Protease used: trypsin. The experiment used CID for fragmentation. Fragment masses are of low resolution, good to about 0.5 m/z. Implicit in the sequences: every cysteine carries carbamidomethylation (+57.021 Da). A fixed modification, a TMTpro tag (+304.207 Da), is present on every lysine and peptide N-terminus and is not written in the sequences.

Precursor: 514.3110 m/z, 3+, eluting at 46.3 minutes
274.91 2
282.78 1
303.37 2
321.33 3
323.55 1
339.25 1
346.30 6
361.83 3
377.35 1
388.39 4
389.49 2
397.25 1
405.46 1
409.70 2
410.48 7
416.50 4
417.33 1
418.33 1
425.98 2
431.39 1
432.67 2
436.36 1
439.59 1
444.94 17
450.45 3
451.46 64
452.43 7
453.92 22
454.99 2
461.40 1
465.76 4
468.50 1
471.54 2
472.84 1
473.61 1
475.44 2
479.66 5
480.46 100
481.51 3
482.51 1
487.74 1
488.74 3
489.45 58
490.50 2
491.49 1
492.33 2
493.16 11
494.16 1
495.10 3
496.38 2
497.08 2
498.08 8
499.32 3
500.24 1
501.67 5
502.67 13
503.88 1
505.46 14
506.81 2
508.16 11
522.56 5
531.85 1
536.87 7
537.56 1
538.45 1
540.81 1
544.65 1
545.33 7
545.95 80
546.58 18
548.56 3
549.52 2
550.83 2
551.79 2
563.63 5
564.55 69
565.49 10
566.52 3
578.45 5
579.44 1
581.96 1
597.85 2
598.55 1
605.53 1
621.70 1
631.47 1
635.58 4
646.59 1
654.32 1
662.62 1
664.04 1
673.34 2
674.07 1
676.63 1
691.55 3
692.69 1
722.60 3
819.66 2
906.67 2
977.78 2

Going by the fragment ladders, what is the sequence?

A precursor at m/z 514.3110 with charge 3+ means a neutral mass of 1539.911 Da.

Here is the y series, read from the C-terminus and starting from water plus a proton (19.018):
y1 451.46: +432.44 = K(+304.21)
y2 564.55: +113.09 = L/I
y3 635.58: +71.03 = A
y4 722.60: +87.02 = S
Spacing between the final y ion and MH+: 818.32 = a stretch that the mass alone does not identify

b series read N-terminus first; origin at a proton (1.007):
b 578.45: +577.44 = a gap (could be C(+57.02) + L/I, or S + W, after taking off the terminal +304.21, in either order)
b 691.55: +113.10 = L/I
b 906.67: +215.12 = a gap (could be N + T, or Q + S, in either order)
End of the b ladder to MH+ - H2O: 616.24 = a stretch that the mass alone does not identify

Joining the ladders at b 691.55 and y 722.60: 127.78 = Q

Result: (577.44 Da)LQSALK, incomplete where a mass is shown. Any L could be I.

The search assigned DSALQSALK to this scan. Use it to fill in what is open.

577.44 = [TMTpro]-DSA (calculated 577.303)
Whole peptide: calculated 1539.912 Da, measured 1539.911.

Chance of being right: 98%
Peak annotations:
361.83 y4^2
410.48 b5^2
425.98 y5^2
444.94 b6-H2O^2
451.46 y1
452.43 y1 isotope
453.92 b6^2
480.46 b7-H2O^2
489.45 b7^2
545.95 b8^2
564.55 y2
565.49 y2 isotope
578.45 b3
579.44 b3 isotope
635.58 y3
691.55 b4
692.69 b4 isotope
722.60 y4
906.67 b6